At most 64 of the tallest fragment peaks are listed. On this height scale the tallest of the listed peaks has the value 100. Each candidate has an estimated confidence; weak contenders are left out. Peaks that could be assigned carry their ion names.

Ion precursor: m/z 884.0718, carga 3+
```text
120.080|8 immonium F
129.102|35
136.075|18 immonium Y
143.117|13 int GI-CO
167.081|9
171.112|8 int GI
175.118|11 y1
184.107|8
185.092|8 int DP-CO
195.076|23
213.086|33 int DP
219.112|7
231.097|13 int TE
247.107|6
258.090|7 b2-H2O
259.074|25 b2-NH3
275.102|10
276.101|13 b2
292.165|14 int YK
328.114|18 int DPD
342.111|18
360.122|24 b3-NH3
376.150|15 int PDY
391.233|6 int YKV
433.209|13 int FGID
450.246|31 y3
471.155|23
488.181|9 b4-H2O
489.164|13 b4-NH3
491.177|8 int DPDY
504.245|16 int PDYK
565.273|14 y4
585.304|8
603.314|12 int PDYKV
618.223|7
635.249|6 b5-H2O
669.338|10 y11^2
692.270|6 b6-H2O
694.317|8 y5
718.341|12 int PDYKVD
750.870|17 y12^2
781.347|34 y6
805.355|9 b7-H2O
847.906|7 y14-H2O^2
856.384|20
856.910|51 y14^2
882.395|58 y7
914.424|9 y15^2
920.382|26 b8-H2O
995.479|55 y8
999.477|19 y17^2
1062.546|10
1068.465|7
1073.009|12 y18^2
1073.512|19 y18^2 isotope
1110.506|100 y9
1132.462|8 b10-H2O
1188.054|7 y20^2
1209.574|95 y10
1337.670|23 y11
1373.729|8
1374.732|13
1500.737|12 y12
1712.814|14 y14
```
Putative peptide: QM[Oxidation]TEFGIDPDYKVDLTSEDFQR
Conf.: very strong, 99%
Not ruled out: none
PTMs: oxidation on M2 | Elemental formula: C115H172N28O42S | Error: +1.2 ppm | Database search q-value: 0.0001 | Neutral mass: 2649.194 Da

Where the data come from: The sample originates from Prevotella intermedia ATCC 25611 = DSM 20706. Experimental condition: strain: ATCC 25611. Digestion: trypsin. Instrument for these spectra: Orbitrap Fusion Lumos.